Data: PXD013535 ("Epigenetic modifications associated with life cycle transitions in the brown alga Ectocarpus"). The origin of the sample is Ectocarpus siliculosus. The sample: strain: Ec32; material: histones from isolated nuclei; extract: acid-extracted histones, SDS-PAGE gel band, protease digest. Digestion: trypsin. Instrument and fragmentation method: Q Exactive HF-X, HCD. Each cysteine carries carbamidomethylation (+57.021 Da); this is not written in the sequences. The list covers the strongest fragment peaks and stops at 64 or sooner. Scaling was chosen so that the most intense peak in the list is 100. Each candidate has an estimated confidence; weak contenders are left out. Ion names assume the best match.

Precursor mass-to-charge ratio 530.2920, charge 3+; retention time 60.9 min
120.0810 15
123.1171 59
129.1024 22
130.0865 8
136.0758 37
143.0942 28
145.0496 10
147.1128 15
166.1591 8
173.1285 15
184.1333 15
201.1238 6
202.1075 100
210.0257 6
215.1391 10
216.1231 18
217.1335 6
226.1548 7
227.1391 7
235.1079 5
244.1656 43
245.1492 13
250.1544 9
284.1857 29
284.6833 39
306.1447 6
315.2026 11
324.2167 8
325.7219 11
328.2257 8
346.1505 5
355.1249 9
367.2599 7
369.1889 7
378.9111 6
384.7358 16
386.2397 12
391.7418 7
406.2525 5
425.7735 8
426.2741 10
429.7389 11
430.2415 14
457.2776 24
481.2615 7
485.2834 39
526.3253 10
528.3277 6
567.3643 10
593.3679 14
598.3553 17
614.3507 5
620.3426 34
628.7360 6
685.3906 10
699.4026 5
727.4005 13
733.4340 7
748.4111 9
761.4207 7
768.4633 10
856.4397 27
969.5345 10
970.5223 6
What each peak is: y1 = 147.1128 | y2 = 244.1656 | y3 = 315.2026 | y4 = 386.2397 | y5 = 457.2776 | y6 = 620.3426 | b6 = 598.3553 | b7 = 727.4005 | b8 = 856.4397 | b9 = 969.5345 | y1-H2O = 129.1024 | y1-NH3 = 130.0865 | y2-H2O = 226.1548 | y2-NH3 = 227.1391 | a7 = 699.4026 | int(YAA) = 306.1447 | imm Y = 136.0758
What it could be:
  KGEIGLEEIYAAAPK (99%)
PTMs: none; Elemental formula: C72H117N17O23; Theoretical neutral mass: 1587.8508 Da; Mass error: +2.1 ppm; Share of listed intensity explained: 31%; Backbone bonds with an ion: 9 of 14; Source protein: NAD(P)-binding domain-containing protein (Esi_0444_0006, D7G1A3); Protein positions: 198-212; Organism: Ectocarpus siliculosus; Residues the ladder does not order: K1-L6